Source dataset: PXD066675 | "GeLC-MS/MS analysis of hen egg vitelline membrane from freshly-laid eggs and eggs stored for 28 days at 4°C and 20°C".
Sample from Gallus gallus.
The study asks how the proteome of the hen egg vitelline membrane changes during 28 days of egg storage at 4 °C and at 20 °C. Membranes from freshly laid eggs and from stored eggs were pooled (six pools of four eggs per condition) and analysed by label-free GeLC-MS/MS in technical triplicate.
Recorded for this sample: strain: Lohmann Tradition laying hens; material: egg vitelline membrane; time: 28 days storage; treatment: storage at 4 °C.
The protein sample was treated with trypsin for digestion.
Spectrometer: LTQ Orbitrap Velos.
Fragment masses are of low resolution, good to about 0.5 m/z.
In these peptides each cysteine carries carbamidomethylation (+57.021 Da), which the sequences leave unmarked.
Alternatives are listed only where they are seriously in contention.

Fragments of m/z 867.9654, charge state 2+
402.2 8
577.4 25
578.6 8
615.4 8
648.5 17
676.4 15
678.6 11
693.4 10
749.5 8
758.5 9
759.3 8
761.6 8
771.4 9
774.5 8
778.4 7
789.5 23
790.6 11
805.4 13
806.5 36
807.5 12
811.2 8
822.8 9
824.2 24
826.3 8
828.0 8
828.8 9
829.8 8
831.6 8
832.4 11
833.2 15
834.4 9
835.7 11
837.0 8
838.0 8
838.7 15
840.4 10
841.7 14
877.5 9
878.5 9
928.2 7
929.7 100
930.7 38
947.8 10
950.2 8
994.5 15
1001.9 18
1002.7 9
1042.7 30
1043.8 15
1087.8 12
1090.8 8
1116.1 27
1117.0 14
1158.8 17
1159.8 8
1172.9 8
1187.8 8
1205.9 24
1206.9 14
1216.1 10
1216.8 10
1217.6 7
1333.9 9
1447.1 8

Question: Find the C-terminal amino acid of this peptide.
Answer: Lysine (K)

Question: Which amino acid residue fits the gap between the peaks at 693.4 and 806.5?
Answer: Delta = 113.1; match: leucine or isoleucine (L/I) (residue mass 113.1).

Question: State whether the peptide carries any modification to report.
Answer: None to report.

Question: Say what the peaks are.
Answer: 577.4 = y5, 648.5 = y6 +A, 832.4 = y8 +LA, 929.7 = y9 +P, 1042.7 = y10 +L, 1205.9 = y11 +Y, 1333.9 = y12 +Q, 1447.1 = y13 +L, 402.2 = b3 +CQL, 693.4 = b5 +QY, 806.5 = b6 +L, 1087.8 = b9 +PLA, 1158.8 = b10 +A, 1187.8 = y11-H2O, 676.4 = b5-NH3, 789.5 = b6-NH3, 778.4 = a6, 578.6 = y5 iso1, 790.6 = b6-NH3 iso1, 807.5 = b6 iso1, 930.7 = y9 iso1, 1043.8 = y10 iso1, 1159.8 = b10 iso1, 1206.9 = y11 iso1

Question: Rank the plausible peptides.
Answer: CQLQYLPLAAPVFSK
Match probability: 0.99

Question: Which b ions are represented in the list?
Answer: b3, b5, b6, b9 and b10.

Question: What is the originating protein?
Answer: BPI fold containing family B member 2 (BPIFB2, A0A8V0YYJ3), residues 218 to 232; the same sequence is also encoded elsewhere (other genes: 2).